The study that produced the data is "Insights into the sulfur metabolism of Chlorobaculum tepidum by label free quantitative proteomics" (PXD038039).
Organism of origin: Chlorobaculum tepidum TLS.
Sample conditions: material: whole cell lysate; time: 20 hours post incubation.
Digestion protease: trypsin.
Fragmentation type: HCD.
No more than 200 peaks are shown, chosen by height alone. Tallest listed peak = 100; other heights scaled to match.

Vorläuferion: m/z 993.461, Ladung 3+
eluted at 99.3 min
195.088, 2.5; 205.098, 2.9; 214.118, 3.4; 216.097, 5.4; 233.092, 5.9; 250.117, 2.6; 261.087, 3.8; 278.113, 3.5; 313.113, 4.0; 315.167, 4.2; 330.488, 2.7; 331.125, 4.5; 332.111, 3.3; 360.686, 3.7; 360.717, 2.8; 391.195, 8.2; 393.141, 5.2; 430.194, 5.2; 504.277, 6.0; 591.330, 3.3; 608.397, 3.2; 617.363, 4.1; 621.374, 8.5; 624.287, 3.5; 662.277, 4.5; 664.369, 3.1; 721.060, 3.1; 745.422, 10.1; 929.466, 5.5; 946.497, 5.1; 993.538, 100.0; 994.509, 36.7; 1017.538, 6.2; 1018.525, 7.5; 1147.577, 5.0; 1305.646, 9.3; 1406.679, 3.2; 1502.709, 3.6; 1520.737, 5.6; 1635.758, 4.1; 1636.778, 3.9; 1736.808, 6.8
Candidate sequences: no reliable match
Neutral mass: 2977.361 Da